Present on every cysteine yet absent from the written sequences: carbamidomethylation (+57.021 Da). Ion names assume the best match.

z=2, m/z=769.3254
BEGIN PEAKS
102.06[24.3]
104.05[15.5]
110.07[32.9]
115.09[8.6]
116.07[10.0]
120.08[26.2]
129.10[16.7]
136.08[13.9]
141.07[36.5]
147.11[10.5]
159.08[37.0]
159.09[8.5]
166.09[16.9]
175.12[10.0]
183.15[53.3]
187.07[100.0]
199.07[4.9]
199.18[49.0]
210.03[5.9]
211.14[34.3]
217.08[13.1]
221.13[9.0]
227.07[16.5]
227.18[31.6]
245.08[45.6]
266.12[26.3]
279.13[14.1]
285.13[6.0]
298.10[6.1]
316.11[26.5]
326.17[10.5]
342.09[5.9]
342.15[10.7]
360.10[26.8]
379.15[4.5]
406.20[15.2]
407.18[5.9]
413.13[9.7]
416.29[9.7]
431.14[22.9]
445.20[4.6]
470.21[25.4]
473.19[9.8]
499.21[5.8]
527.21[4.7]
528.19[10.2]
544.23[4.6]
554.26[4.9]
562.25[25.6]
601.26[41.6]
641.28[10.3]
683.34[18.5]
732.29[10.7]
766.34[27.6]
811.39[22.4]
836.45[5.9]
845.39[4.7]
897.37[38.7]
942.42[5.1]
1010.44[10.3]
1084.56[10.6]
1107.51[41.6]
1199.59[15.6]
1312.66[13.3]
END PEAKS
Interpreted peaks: 166.09 is y1 +F, 562.25 is y4 +HQM, 766.34 is y6 +GF, 897.37 is y7 +M, 1107.51 is y9 +PI, 554.26 is y9++, 187.07 is b2 +AD, 316.11 is b3 +E, 431.14 is b4 +D, 528.19 is b5 +P, 641.28 is b6 +I, 407.18 is y3-H2O, 544.23 is y4-H2O, 298.10 is b3-H2O, 413.13 is b4-H2O, 159.08 is a2, 326.17 is DPI internal, 342.09 is DED-H2O internal, 342.15 is GFH internal, 360.10 is DED internal, 470.21 is GFHQ internal, 473.19 is MGFH internal, 102.06 is Imm-E, 104.05 is Imm-M, 110.07 is Imm-H, 120.08 is Imm-F
Leading candidate: ADEDPIMGFHQMF
Reliability: 0.99
Modified residues: none
Molecular formula: C68H96N16O21S2
Calculated monoisotopic mass: 1536.6377 Da
Precursor error: -1.0 ppm
Intensity explained: 48%
Bond coverage: 8 of 12
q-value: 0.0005
From protein: Nuclear transport factor 2 (NUTF2, P61970)
Specificity: one end was not made by the enzyme

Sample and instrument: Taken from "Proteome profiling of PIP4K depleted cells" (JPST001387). The sample was prepared from Homo sapiens. Recorded for this sample: strain: U2OS; material: cells. enzyme=trypsin. The instrument was Q Exactive.